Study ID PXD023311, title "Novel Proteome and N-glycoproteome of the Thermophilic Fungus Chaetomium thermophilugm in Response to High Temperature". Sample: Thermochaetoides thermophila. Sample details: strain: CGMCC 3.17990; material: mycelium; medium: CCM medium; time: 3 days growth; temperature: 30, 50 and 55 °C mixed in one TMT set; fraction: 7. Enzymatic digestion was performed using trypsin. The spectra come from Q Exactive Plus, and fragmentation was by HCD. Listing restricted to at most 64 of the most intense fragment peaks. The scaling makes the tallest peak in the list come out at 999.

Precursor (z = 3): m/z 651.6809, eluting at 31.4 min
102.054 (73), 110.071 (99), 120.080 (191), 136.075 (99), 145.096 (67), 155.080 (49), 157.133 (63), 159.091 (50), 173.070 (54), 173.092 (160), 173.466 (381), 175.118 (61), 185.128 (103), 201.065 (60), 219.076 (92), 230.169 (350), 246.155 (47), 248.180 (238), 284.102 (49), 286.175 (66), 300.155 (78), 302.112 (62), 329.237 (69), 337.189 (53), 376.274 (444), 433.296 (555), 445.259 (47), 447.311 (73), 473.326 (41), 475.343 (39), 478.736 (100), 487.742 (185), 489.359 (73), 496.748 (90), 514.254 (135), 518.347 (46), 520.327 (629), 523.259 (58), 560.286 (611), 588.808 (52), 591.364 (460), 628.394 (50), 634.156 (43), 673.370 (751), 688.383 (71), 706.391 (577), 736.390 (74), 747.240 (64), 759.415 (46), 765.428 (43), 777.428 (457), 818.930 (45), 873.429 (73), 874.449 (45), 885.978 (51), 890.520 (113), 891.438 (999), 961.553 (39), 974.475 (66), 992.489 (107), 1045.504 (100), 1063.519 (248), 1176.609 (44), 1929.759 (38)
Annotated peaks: 376.274: y1 +K[+229.1629]; 433.296: y2 +G; 520.327: y3 +S; 591.364: y4 +A; 706.391: y5 +D; 777.428: y6 +A; 890.520: y7 +L; 961.553: y8 +A; 445.259: b2 +[+229.1629]-TN; 560.286: b3 +D; 673.370: b4 +L; 891.438: b5 +W[+31.9898]; 992.489: b6 +T; 1063.519: b7 +A; 1176.609: b8 +L; 688.383: y5-H2O; 759.415: y6-H2O; 873.429: b5-H2O; 974.475: b6-H2O; 1045.504: b7-H2O; 145.096: internal TA-CO; 155.080: internal TA-H2O; 157.133: internal AL-CO; 173.092: internal TA; 185.128: internal AL; 286.175: internal TAL; 300.155: internal LAD; 159.091: imm W; 230.169: cleaved tag
Plausible peptides:
- [+229.1629]-TNDLW[+31.9898]TALADASGK[+229.1629] | 90%
Modifications: a TMT 6/10/11-plex tag on the N-terminus, dioxidation on W5 and a TMT 6/10/11-plex tag on K14
Precursor mass error: -2.5 ppm
Cleavages seen: 12 of 13
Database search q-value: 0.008